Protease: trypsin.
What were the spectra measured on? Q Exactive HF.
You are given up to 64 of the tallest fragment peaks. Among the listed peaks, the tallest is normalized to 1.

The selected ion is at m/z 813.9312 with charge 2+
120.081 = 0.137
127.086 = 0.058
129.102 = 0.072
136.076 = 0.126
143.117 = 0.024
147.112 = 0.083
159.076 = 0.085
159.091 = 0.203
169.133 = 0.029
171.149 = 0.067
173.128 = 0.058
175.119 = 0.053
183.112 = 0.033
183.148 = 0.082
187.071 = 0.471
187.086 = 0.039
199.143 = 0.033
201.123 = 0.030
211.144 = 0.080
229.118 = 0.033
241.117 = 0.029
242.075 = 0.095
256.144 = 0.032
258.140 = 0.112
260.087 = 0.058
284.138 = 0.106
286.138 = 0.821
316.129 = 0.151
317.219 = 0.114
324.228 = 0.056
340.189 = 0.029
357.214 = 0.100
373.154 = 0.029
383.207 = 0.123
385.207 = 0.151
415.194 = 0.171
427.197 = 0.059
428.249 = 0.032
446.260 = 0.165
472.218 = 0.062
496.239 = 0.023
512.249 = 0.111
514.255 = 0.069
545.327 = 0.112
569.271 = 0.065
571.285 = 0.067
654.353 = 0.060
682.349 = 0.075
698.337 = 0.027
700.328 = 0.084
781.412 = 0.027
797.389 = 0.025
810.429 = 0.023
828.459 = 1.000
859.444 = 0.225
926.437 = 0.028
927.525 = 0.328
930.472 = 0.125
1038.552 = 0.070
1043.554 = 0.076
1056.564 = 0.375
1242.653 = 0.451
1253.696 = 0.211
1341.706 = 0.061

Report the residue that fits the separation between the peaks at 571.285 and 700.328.
The difference is 129.043, which corresponds to glutamate (E), residue mass 129.043.

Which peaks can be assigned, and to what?
y1	147.112
y3	317.219
y4	446.260
y5	545.327
y7	828.459
y8	927.525
y9	1056.564
y10	1242.653
y11	1341.706
b2	187.071
b3	286.138
b4	385.207
b5	571.285
b6	700.328
y1-18	129.102
y4-18	428.249
y9-18	1038.552
a2	159.076
a3	258.140
a4	357.214
internal VV-28	171.149
internal VV	199.143
internal EV-28	201.123
internal EV	229.118
internal PW-28	256.144
internal PW	284.138
internal WE	316.129
internal VPW	383.207
internal VWE	415.194
internal WVEG	472.218
internal WEVP	512.249
internal PWVEG	569.271
internal PWVEGL	682.349
imm(W)	159.091

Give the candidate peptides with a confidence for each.
1. GEVVWEVPWVEGLK (confidence 99%)

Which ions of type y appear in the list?
y1, y3, y4, y5, y7, y8, y9, y10 and y11.

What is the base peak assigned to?
m/z 828.459 is due to y7, that is, the last 7 residues (PWVEGLK), charge 1+.

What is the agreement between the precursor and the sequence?
By calculation the m/z is 813.9299, which means an error of +1.5 ppm.